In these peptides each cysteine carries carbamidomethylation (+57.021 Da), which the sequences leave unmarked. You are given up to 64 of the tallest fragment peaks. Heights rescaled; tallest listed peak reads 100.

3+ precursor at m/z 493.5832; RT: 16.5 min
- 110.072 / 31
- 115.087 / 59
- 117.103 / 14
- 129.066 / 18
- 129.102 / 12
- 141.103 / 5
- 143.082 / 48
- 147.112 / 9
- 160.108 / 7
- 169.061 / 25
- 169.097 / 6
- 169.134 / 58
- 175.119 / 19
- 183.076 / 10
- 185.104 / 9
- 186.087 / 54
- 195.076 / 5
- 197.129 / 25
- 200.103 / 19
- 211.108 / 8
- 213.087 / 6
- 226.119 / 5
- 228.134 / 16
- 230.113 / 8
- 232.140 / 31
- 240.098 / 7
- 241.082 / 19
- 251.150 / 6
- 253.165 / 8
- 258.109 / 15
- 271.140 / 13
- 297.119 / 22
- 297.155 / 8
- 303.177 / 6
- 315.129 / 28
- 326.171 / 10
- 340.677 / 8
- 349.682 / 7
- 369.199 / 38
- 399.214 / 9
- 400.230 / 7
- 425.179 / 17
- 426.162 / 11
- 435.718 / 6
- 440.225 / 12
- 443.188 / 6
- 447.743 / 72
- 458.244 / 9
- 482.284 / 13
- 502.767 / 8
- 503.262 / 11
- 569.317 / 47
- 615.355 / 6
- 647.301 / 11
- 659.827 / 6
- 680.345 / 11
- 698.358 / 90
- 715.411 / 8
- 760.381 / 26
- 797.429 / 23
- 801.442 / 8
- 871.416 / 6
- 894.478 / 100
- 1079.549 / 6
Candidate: AAQEGQPVESLHGR, 99%
Modifications: none
Monoisotopic mass: 1477.7274 Da
Precursor error: +0.3 ppm
Intensity explained: 75%
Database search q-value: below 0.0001
Protein match: Aspartate kinase/homoserine dehydrogenase (MXAN_2278, Q1DA24)
Labelled peaks:
y1 +R: 175.119
y2 +G: 232.140
y3 +H: 369.199
y3(2+): 185.104
y4 +L: 482.284
y5 +S: 569.317
y6 +E: 698.358
y6(2+): 349.682
y7 +V: 797.429
y7(2+): 399.214
y8 +P: 894.478
y8(2+): 447.743
y10 +GQ: 1079.549
b2 +AA: 143.082
b3 +Q: 271.140
y6-H2O: 680.345
y6-H2O(2+): 340.677
y9-H2O(2+): 502.767
y9-NH3(2+): 503.262
y12-H2O(2+): 659.827
a2: 115.087
int PV-CO: 169.134
int GQ: 186.087
int PV: 197.129
int AQ: 200.103
int QP: 226.119
int QE-CO: 230.113
int QE-H2O: 240.098
int LH: 251.150
int QE: 258.109
int QEG-H2O: 297.119
int QEG: 315.129
int PVE: 326.171
int QEGQ: 443.188
H immonium: 110.072

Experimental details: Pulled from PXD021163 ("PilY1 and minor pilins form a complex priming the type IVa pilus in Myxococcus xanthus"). Source organism: Myxococcus xanthus DK 1622. Cells lysed in 2% SLS at 95 °C, reduced (TCEP), alkylated (iodoacetamide), acetone precipitated, trypsin digested, C18 desalted; nanoLC C18 120 min gradient on Q Exactive Plus, data-dependent MS/MS, label-free quantification (iBAQ). Sample details: strain: DK1622 derivative. Digestion was done with trypsin.